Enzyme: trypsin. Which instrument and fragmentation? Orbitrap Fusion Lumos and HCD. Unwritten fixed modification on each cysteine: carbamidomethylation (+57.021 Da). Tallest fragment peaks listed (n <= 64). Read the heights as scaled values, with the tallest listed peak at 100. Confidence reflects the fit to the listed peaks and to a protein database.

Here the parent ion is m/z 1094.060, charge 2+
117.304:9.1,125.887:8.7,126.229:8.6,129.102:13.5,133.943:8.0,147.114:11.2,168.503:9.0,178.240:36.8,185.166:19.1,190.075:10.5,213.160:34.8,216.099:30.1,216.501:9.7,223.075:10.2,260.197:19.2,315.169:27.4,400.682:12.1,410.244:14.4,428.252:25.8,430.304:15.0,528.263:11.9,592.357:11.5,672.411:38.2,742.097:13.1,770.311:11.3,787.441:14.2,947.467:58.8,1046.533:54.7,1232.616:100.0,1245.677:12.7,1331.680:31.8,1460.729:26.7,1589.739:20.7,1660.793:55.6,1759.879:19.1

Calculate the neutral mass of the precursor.
Result 2186.105 Da; calc: (m/z − 1.00728) × 2.

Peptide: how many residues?
19 residues.

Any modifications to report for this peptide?
None to report.

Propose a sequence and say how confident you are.
LVSQVAEEVWVCDNQGILK
Estimated confidence: 0.99

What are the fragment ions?
y10 1232.616 | y8 947.467 | y14 1660.793 | y9 1046.533 | y6 672.411 | b2 213.160 | y11 1331.680 | SQ internal 216.099 | VSQ internal 315.169 | y12 1460.729 | b4 428.252 | y2 260.197 | y15 1759.879 | a2 185.166 | y4 430.304 | b4-H2O 410.244 | y7 787.441 | y1-H2O 129.102 | y1 147.114

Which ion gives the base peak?
Ion: y10. m/z: 1232.616. Corresponds to the last 10 residues (WVCDNQGILK), charge 1+.